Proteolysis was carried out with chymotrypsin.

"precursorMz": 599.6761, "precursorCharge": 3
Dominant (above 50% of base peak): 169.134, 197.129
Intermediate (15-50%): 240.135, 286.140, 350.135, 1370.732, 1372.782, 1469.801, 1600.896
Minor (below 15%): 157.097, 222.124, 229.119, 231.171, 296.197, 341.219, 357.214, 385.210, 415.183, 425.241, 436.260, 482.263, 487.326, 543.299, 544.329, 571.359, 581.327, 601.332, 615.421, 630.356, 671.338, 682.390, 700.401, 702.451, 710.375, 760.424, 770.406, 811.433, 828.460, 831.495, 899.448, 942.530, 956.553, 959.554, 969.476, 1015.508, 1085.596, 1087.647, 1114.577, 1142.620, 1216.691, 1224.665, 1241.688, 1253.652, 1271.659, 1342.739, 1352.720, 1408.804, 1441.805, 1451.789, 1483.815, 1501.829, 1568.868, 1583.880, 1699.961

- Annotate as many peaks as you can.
  a(2) = 169.134, b(2) = 197.129, y(14) = 1600.896, internal VEG = 286.140, y(12) = 1372.782, internal VE = 229.119, y(13) = 1501.829, b(3) = 296.197, internal VEK = 357.214, internal VVEG = 385.210, y(15) = 1699.961, y(4) = 487.326, y(10) = 1216.691, b(5) = 482.263, y(9) = 1087.647, y(14)-NH3 = 1583.880, y(8) = 959.554, y(8)-NH3 = 942.530, b(4) = 425.241, y(3)-H2O = 341.219, b(6) = 581.327, y(13)-H2O = 1483.815, y(7) = 831.495, internal EGVE = 415.183, b(7) = 710.375, y(6) = 702.451, y(9)++ = 544.329, y(2) = 231.171, y(5) = 615.421, internal GV = 157.097

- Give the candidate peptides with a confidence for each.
  #1 PVVEGVEKQESKKQVL - confident

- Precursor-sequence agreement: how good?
  The m/z calculates to 599.6754, so the error is +1.2 ppm.

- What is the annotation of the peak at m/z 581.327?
  The ion b(6) accounts for m/z 581.327: the first 6 residues (PVVEGV), charge 1+.

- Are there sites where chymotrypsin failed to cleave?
  No site was missed.

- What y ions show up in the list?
  y2, y4, y5, y6, y7, y8, y9, y10, y12, y13, y14 and y15.